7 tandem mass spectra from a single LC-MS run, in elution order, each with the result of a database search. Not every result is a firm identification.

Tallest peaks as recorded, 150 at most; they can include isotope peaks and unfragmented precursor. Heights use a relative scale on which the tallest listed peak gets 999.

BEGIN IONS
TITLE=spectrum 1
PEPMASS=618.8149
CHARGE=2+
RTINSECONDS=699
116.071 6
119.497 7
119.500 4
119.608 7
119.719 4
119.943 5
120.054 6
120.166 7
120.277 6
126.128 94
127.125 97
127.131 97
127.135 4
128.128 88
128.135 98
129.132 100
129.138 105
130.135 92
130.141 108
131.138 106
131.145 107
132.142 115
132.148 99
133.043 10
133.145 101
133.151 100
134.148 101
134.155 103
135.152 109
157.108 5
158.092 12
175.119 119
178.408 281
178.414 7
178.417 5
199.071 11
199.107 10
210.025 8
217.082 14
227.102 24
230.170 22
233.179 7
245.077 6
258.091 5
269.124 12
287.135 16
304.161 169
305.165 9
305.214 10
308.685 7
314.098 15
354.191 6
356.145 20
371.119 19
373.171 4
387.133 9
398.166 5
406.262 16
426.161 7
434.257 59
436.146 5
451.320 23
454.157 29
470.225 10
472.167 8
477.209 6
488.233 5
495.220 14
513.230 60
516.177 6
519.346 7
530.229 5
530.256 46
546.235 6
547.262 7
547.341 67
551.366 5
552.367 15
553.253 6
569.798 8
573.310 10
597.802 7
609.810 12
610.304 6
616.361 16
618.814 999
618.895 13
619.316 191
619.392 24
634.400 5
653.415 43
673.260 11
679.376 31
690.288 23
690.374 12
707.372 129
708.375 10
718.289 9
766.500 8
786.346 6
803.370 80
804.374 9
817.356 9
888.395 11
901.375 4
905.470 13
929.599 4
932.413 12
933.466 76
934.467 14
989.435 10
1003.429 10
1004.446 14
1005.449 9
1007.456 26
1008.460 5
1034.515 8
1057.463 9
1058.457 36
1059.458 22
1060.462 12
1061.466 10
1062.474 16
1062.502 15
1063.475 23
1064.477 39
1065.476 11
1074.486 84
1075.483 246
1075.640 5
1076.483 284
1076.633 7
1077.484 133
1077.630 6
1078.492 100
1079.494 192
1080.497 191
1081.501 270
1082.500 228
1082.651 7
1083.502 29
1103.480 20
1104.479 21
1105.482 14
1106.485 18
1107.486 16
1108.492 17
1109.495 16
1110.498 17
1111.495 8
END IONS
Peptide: (+304.21)-ELC(+57.02)PEER
Chance of being right: 0.95
Could also be: none
Calculated monoisotopic mass: 1235.6141 Da
Backbone bonds with an ion: 5 of 6
Protein's organism: Homo sapiens
Order not fixed by the main ion series: P4-E5
Peak annotations: reporter at 126.128 | reporter at 127.125 | reporter at 127.131 | reporter at 127.135 | reporter at 128.128 | reporter at 128.135 | reporter at 129.132 | reporter at 129.138 | reporter at 130.135 | reporter at 130.141 | reporter at 131.138 | reporter at 131.145 | reporter at 132.142 | reporter at 132.148 | C(cam) immonium at 133.043 | reporter at 133.145 | reporter at 133.151 | reporter at 134.148 | reporter at 134.155 | reporter at 135.152 | y1-H2O+ at 157.108 | y1-NH3+ at 158.092 | y1+ at 175.119 | y2-NH3+ at 287.135 | y2+ at 304.161 | y2+ M+1 at 305.165 | whole tag at 305.214 | PEE internal at 356.145 | C(+57.02)PE internal at 387.133 | a1+ at 406.262 | b1+ at 434.257 | y4-NH3+ at 513.230 | C(+57.02)PEE internal at 516.177 | a2+ at 519.346 | y4+ at 530.256 | b2+ at 547.341 | parent-H2O++ at 609.810 | parent-NH3++ at 610.304 | parent++ at 618.814 | parent++ M+1 at 619.316 | y5-NH3+ at 673.260 | a3+ at 679.376 | y5+ at 690.288 | b3+ at 707.372 | b3+ M+1 at 708.375 | y6-NH3+ at 786.346 | y6+ at 803.370 | y6+ M+1 at 804.374 | a5+ at 905.470 | b5+ at 933.466 | b5+ M+1 at 934.467 | a6+ at 1034.515 | b6+ at 1062.502

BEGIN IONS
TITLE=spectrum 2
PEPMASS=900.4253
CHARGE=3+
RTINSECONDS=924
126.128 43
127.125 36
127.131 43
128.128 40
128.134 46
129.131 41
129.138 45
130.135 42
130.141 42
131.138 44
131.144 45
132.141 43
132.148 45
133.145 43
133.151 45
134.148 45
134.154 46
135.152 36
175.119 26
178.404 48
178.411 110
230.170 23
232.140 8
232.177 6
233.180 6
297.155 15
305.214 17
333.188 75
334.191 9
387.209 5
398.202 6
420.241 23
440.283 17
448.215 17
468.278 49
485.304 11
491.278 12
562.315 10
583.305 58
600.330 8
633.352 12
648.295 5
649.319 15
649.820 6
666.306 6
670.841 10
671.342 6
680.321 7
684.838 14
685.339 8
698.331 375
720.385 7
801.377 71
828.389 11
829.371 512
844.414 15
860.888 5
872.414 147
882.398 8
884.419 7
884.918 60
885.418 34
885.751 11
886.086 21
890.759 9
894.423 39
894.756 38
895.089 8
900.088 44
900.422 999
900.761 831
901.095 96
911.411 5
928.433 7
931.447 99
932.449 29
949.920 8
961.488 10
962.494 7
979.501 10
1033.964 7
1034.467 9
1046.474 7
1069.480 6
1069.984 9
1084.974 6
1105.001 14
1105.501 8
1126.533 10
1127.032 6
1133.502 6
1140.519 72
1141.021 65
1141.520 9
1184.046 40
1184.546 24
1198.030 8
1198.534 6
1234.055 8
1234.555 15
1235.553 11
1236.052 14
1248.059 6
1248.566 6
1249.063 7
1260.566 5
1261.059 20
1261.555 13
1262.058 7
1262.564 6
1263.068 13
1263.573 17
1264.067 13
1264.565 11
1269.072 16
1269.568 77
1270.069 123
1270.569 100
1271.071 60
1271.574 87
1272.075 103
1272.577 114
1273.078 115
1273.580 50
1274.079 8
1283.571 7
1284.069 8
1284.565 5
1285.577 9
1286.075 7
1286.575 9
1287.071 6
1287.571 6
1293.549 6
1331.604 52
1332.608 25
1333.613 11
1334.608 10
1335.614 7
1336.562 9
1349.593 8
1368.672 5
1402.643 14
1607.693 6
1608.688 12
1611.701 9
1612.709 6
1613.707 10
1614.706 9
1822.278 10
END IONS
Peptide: no peptide assigned

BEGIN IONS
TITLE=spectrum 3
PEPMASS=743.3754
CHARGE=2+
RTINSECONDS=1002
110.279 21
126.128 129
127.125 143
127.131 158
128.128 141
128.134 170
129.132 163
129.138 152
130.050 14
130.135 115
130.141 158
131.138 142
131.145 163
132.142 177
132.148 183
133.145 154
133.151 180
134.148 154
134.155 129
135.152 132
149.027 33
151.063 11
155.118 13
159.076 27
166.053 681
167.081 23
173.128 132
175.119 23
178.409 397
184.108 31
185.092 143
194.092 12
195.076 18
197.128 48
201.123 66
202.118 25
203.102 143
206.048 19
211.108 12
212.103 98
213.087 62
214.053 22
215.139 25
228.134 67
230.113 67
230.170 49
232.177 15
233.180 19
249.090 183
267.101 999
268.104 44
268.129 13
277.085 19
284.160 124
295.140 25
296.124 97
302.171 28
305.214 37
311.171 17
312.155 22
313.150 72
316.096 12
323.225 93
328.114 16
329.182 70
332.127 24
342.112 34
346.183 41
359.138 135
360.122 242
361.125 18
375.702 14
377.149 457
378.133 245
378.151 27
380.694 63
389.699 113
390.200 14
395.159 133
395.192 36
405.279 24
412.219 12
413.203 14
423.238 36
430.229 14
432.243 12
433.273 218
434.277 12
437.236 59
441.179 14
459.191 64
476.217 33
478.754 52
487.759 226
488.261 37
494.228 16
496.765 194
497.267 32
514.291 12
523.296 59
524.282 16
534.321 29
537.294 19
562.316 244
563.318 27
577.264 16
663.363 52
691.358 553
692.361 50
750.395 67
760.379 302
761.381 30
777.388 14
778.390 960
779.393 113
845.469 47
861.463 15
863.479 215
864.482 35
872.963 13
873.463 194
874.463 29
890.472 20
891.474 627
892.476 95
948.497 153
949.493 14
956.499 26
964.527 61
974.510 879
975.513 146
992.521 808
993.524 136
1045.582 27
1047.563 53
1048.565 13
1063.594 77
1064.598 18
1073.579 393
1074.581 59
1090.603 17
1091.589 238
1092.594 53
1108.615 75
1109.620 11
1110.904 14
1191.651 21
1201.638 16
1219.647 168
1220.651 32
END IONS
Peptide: (+304.21)-QEESITVQTM(+15.99)
Chance of being right: 0.99
Could also be: none
Calculated monoisotopic mass: 1484.7353 Da
Backbone bonds with an ion: 9 of 9
Protein's organism: Homo sapiens
Order not fixed by the main ion series: none
Peak annotations: reporter at 126.128 | reporter at 127.125 | reporter at 127.131 | reporter at 128.128 | reporter at 128.134 | reporter at 129.132 | reporter at 129.138 | reporter at 130.135 | reporter at 130.141 | reporter at 131.138 | reporter at 131.145 | reporter at 132.142 | reporter at 132.148 | reporter at 133.145 | reporter at 133.151 | reporter at 134.148 | reporter at 134.155 | reporter at 135.152 | y1+ at 166.053 | SI-CO internal at 173.128 | IT-H2O internal at 197.128 | SI internal at 201.123 | QT-CO internal at 202.118 | y2-CH4SO+ at 203.102 | QT-H2O internal at 212.103 | IT internal at 215.139 | VQ internal at 228.134 | QT internal at 230.113 | y2-H2O+ at 249.090 | y2+ at 267.101 | y2+ M+1 at 268.104 | SIT-H2O internal at 284.160 | SIT internal at 302.171 | whole tag at 305.214 | TVQ-H2O internal at 311.171 | TVQ internal at 329.182 | y3-H2O+ at 377.149 | y3-NH3+ at 378.133 | y3-H2O+ M+1 at 378.151 | y3+ at 395.159 | a1+ at 405.279 | y4-CH4SO+ at 430.229 | b1+ at 433.273 | b1+ M+1 at 434.277 | y4-H2O+ at 476.217 | y4+ at 494.228 | a2+ at 534.321 | b2+ at 562.316 | b2+ M+1 at 563.318 | y5-H2O+ at 577.264 | a3+ at 663.363 | b3+ at 691.358 | b3+ M+1 at 692.361 | a4+ at 750.395 | b4-H2O+ at 760.379 | b4-H2O+ M+1 at 761.381 | y7-H2O+ at 777.388 | b4+ at 778.390 | b4+ M+1 at 779.393 | a5+ at 863.479 | a5+ M+1 at 864.482 | b5-H2O+ at 873.463 | b5-H2O+ M+1 at 874.463 | b5+ at 891.474 | b5+ M+1 at 892.476 | a6+ at 964.527 | b6-H2O+ at 974.510 | b6-H2O+ M+1 at 975.513 | b6+ at 992.521 | b6+ M+1 at 993.524 | a7+ at 1063.594 | a7+ M+1 at 1064.598 | b7-H2O+ at 1073.579 | b7-H2O+ M+1 at 1074.581 | b7+ at 1091.589 | b7+ M+1 at 1092.594 | a8+ at 1191.651 | b8-H2O+ at 1201.638 | b8+ at 1219.647 | b8+ M+1 at 1220.651

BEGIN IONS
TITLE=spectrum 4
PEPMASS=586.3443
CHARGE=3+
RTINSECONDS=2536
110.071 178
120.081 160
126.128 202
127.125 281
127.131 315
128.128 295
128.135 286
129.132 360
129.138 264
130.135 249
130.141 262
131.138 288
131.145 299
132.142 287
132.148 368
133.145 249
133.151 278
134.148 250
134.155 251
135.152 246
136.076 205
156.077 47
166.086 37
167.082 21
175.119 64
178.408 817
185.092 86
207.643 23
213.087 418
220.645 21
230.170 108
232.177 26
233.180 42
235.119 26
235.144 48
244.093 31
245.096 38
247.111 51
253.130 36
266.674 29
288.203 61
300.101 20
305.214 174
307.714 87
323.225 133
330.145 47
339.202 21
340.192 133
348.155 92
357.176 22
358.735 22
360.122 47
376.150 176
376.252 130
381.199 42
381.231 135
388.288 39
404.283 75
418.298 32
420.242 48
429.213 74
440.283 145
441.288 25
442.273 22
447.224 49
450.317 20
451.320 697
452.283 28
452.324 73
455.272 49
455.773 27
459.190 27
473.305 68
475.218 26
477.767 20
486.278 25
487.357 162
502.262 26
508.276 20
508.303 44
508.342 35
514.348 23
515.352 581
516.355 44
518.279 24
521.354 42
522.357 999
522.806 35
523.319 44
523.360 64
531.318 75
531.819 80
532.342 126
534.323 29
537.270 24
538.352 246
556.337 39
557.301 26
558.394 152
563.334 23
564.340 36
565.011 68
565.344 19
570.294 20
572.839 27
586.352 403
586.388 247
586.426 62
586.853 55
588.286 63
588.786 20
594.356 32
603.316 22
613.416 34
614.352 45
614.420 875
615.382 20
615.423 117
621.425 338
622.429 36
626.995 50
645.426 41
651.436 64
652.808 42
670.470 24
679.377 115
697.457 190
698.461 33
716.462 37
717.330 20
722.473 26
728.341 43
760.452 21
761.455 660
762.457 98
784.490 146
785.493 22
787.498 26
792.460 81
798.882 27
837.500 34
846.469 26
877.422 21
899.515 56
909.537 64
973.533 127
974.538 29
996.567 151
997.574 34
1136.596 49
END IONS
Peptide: (+304.21)-VQM(+15.99)LQDAISK(+304.21)
Chance of being right: 0.90
Could also be: none
Calculated monoisotopic mass: 1756.0050 Da
Backbone bonds with an ion: 9 of 9
Protein's organism: Homo sapiens
Order not fixed by the main ion series: none
Peak annotations: reporter at 126.128 | reporter at 127.125 | reporter at 127.131 | reporter at 128.128 | reporter at 128.135 | reporter at 129.132 | reporter at 129.138 | reporter at 130.135 | reporter at 130.141 | reporter at 131.138 | reporter at 131.145 | reporter at 132.142 | reporter at 132.148 | reporter at 133.145 | reporter at 133.151 | reporter at 134.148 | reporter at 134.155 | reporter at 135.152 | whole tag at 305.214 | b1+ at 404.283 | y1+ at 451.320 | y1+ M+1 at 452.324 | b2+ at 532.342 | y2+ at 538.352 | parent-CH4SO+++ at 565.011 | parent-CH4SO+++ M+1 at 565.344 | b3-CH4SO+ at 615.382 | y3+ at 651.436 | b3+ at 679.377 | y4+ at 722.473 | b4+ at 792.460 | y5+ at 837.500
Likely co-fragmented peptide: (+304.21)-PIVM(+15.99)PDYVAK(+304.21), charge 3, m/z 586.34; its peaks: b2+ at 515.352 | y2+ at 522.357 | b3+ at 614.420 | y3+ at 621.425 | b4+ at 761.455 | y4+ at 784.490 | y5+ at 899.515 | b6+ at 973.533 | y6+ at 996.567 | b7+ at 1136.596

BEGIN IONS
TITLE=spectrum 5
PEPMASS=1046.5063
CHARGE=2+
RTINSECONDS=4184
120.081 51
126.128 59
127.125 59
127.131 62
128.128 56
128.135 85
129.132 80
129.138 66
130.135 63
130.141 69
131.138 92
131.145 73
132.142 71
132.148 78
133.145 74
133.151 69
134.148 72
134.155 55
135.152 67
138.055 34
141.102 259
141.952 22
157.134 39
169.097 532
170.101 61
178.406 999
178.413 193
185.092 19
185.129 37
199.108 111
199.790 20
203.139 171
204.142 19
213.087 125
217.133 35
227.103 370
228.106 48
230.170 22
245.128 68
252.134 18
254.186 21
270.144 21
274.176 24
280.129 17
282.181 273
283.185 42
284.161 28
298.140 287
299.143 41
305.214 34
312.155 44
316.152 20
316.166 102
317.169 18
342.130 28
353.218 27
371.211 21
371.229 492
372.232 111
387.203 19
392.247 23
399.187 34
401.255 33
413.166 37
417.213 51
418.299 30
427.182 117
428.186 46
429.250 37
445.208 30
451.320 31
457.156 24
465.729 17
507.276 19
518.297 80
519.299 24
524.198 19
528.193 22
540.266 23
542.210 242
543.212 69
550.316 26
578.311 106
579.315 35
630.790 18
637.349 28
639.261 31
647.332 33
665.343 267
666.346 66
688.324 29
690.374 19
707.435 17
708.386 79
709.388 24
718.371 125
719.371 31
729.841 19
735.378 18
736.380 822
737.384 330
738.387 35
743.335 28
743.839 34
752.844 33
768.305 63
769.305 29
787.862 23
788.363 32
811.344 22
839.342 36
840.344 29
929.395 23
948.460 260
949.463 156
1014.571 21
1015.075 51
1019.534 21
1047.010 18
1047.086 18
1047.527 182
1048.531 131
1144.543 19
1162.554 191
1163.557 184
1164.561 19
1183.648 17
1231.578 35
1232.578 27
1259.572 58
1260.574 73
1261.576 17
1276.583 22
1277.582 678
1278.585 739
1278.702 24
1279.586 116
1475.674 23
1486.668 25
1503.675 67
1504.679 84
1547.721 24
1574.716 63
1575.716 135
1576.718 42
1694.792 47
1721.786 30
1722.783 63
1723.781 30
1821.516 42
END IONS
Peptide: (+304.21)-SS(+27.99)ASAPDVDDPEAFPALA
Chance of being right: 0.80
Could also be: other [0.20]
Peak annotations: F immonium at 120.081 | reporter at 126.128 | reporter at 127.125 | reporter at 127.131 | reporter at 128.128 | reporter at 128.135 | reporter at 129.132 | reporter at 129.138 | reporter at 130.135 | reporter at 130.141 | reporter at 131.138 | reporter at 131.145 | reporter at 132.142 | reporter at 132.148 | reporter at 133.145 | reporter at 133.151 | reporter at 134.148 | reporter at 134.155 | reporter at 135.152 | y2-H2O+ at 185.129 | y2+ at 203.139 | y2+ M+1 at 204.142 | y3+ at 274.176 | PEA-H2O internal at 280.129 | PAL internal at 282.181 | PAL internal M+1 at 283.185 | PEA internal at 298.140 | PEA internal M+1 at 299.143 | whole tag at 305.214 | PDV internal at 312.155 | AFP internal at 316.166 | AFP internal M+1 at 317.169 | DPE internal at 342.130 | y4-H2O+ at 353.218 | y4+ at 371.229 | y4+ M+1 at 372.232 | AFPA internal at 387.203 | b1+ at 392.247 | DPEA internal at 413.166 | PDVD internal at 427.182 | PDVD internal M+1 at 428.186 | FPAL internal at 429.250 | PEAF internal at 445.208 | DDPE internal at 457.156 | b2+ at 507.276 | y5+ at 518.297 | y5+ M+1 at 519.299 | PDVDD internal at 542.210 | PDVDD internal M+1 at 543.212 | a3+ at 550.316 | b3+ at 578.311 | b3+ M+1 at 579.315 | a4+ at 637.349 | PDVDDP internal at 639.261 | b4-H2O+ at 647.332 | b4+ at 665.343 | b4+ M+1 at 666.346 | a5+ at 708.386 | a5+ M+1 at 709.388 | y7+ at 718.371 | y7+ M+1 at 719.371 | b5+ at 736.380 | b5+ M+1 at 737.384 | b5+ M+2 at 738.387 | b7+ at 948.460 | b7+ M+1 at 949.463 | y11+ at 1144.543 | b9+ at 1162.554 | b9+ M+1 at 1163.557 | b9+ M+2 at 1164.561 | y12+ at 1259.572 | y12+ M+1 at 1260.574 | y12+ M+2 at 1261.576 | b10+ at 1277.582 | b10+ M+1 at 1278.585 | b10+ M+2 at 1279.586 | a12+ at 1475.674 | b12+ at 1503.675 | b12+ M+1 at 1504.679 | b13+ at 1574.716 | b14+ at 1721.786

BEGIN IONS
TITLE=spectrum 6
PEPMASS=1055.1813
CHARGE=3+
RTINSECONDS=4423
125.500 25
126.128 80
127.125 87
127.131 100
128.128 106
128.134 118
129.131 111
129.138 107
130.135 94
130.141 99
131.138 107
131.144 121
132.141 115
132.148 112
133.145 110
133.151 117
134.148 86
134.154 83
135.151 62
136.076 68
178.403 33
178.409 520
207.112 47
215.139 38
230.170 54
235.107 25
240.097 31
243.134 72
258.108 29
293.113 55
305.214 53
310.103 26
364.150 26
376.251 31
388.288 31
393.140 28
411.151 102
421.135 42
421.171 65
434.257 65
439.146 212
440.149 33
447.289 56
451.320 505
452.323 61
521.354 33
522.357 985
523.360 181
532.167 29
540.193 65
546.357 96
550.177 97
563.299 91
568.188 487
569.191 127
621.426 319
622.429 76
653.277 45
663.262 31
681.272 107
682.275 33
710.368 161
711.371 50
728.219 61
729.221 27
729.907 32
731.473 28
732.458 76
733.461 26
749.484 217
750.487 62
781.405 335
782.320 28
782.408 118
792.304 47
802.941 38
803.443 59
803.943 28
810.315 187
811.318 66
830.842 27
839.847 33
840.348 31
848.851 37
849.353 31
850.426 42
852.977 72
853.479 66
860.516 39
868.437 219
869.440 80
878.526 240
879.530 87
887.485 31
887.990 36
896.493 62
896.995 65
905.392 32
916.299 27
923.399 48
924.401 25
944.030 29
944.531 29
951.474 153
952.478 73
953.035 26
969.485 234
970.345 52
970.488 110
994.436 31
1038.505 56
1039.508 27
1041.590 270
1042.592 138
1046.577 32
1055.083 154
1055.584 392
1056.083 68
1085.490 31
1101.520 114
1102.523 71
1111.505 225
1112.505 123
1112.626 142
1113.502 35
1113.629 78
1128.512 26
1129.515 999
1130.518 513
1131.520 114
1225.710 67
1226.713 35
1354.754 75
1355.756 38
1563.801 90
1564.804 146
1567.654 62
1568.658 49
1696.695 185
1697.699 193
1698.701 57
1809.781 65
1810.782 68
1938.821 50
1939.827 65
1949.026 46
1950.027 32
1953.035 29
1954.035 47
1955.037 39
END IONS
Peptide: (+304.21)-EEFASTC(+57.02)PD(-18.01)DEEIELAYEQVAK(+304.21)
Chance of being right: 0.35
Could also be: (+304.21)-EEFASTC(+57.02)PDD(-18.01)EEIELAYEQVAK(+304.21) [0.35]; (+304.21)-EEFASTC(+57.02)PDDE(-18.01)EIELAYEQVAK(+304.21) [0.15]; other [0.15]
Localization is not certain.
Protein's organism: Homo sapiens
Peak annotations (first sequence): reporter at 126.128 | reporter at 127.125 | reporter at 127.131 | reporter at 128.128 | reporter at 128.134 | reporter at 129.131 | reporter at 129.138 | reporter at 130.135 | reporter at 130.141 | reporter at 131.138 | reporter at 131.144 | reporter at 132.141 | reporter at 132.148 | reporter at 133.145 | reporter at 133.151 | reporter at 134.148 | reporter at 134.154 | reporter at 135.151 | Y immonium at 136.076 | AY-CO internal at 207.112 | EI-CO internal at 215.139 | AY internal at 235.107 | EQ-H2O internal at 240.097 | EI internal at 243.134 | EQ internal at 258.108 | YE internal at 293.113 | whole tag at 305.214 | PD(-18.01)D internal at 310.103 | AYE internal at 364.150 | YEQ internal at 421.171 | b1+ at 434.257 | PD(-18.01)DE internal at 439.146 | PD(-18.01)DE internal M+1 at 440.149 | y1+ at 451.320 | y1+ M+1 at 452.323 | y2+ at 522.357 | y2+ M+1 at 523.360 | b2+ at 563.299 | PD(-18.01)DEE internal at 568.188 | PD(-18.01)DEE internal M+1 at 569.191 | y3+ at 621.426 | y3+ M+1 at 622.429 | PD(-18.01)DEEI internal at 681.272 | PD(-18.01)DEEI internal M+1 at 682.275 | b3+ at 710.368 | b3+ M+1 at 711.371 | y4-H2O+ at 731.473 | y4-NH3+ at 732.458 | y4-NH3+ M+1 at 733.461 | y4+ at 749.484 | y4+ M+1 at 750.487 | b4+ at 781.405 | b4+ M+1 at 782.408 | b5-H2O+ at 850.426 | y5-H2O+ at 860.516 | b5+ at 868.437 | b5+ M+1 at 869.440 | y5+ at 878.526 | y5+ M+1 at 879.530 | b6-H2O+ at 951.474 | b6-H2O+ M+1 at 952.478 | b6+ at 969.485 | b6+ M+1 at 970.488 | y6+ at 1041.590 | y6+ M+1 at 1042.592 | a7+ at 1101.520 | a7+ M+1 at 1102.523 | b7-H2O+ at 1111.505 | b7-H2O+ M+1 at 1112.505 | y7+ at 1112.626 | b7-H2O+ M+2 at 1113.502 | y7+ M+1 at 1113.629 | b7+ at 1129.515 | b7+ M+1 at 1130.518 | b7+ M+2 at 1131.520 | y8+ at 1225.710 | y8+ M+1 at 1226.713 | y9+ at 1354.754 | y9+ M+1 at 1355.756 | b11+ at 1567.654 | b11+ M+1 at 1568.658 | b12+ at 1696.695 | b12+ M+1 at 1697.699 | b12+ M+2 at 1698.701 | b13+ at 1809.781 | b13+ M+1 at 1810.782 | b14+ at 1938.821 | b14+ M+1 at 1939.827

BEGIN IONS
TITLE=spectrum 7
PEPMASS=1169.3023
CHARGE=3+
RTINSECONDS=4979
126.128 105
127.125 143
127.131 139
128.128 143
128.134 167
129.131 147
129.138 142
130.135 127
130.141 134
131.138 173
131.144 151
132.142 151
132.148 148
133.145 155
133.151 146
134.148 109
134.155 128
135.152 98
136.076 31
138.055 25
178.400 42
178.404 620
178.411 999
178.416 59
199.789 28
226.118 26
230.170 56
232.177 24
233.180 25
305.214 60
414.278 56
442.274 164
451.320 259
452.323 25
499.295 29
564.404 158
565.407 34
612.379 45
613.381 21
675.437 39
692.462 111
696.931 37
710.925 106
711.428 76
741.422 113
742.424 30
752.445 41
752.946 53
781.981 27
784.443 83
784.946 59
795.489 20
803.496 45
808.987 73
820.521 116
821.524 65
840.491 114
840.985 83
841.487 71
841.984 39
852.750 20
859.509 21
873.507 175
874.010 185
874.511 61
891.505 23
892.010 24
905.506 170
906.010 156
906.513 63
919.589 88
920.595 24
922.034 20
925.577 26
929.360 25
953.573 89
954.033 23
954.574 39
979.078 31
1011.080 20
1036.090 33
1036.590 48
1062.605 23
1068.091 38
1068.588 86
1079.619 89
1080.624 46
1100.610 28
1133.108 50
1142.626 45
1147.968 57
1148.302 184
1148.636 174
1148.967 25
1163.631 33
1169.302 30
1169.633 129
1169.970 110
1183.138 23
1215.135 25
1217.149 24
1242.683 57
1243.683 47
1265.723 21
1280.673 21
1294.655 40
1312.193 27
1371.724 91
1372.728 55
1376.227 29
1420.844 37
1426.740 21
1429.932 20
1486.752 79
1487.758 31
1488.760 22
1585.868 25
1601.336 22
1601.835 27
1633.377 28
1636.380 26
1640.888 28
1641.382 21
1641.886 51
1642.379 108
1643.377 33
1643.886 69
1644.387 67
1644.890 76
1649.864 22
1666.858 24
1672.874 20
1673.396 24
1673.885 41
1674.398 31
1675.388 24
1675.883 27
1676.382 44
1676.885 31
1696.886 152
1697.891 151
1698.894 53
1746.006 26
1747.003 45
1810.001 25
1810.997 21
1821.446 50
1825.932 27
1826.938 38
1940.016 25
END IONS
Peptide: (+304.21)-K(+304.21)GFEVIYM(+15.99)SEPIDEYC(+57.02)VQQLK(+304.21) at M+1
Chance of being right: 0.90
Could also be: none
Calculated monoisotopic mass: 3503.8502 Da
Backbone bonds with an ion: 11 of 20
Protein's organism: Homo sapiens
Order not fixed by the main ion series: K1-S9, P11-I12
Peak annotations: reporter at 126.128 | reporter at 127.125 | reporter at 127.131 | reporter at 128.128 | reporter at 128.134 | reporter at 129.131 | reporter at 129.138 | reporter at 130.135 | reporter at 130.141 | reporter at 131.138 | reporter at 131.144 | reporter at 132.142 | reporter at 132.148 | reporter at 133.145 | reporter at 133.151 | reporter at 134.148 | reporter at 134.155 | reporter at 135.152 | Y immonium at 136.076 | whole tag at 305.214 | y1+ at 451.320 | y1+ M+1 at 452.323 | y2+ at 564.404 | y2+ M+1 at 565.407 | y3-NH3+ at 675.437 | y3+ at 692.462 | y4-NH3+ at 803.496 | y4+ at 820.521 | y4+ M+1 at 821.524 | y5+ at 919.589 | y5+ M+1 at 920.595 | y6+ at 1079.619 | y6+ M+1 at 1080.624 | y7+ at 1242.683 | y7+ M+1 at 1243.683 | y8+ at 1371.724 | y8+ M+1 at 1372.728 | y9+ at 1486.752 | y9+ M+1 at 1487.758 | y9+ M+2 at 1488.760 | y11+ at 1696.886 | y11+ M+1 at 1697.891 | y11+ M+2 at 1698.894 | y12+ at 1825.932 | y12+ M+1 at 1826.938

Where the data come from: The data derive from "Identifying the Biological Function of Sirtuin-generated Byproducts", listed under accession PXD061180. The sample was prepared from Homo sapiens. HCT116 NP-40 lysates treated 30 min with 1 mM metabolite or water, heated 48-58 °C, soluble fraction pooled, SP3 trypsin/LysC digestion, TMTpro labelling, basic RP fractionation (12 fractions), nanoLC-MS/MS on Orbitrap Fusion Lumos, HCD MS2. Sample details: strain: HCT116; material: cell lysate; extract: soluble fraction after 48-58 °C heat gradient; multiplexed treatments: water control, O-acetyl-ADP-ribose, ADP-ribose, nicotinamide, NAD, AMP (1 mM each). The sample was digested using trypsin. Peptides were fragmented with HCD and the spectra were recorded on Orbitrap Fusion Lumos.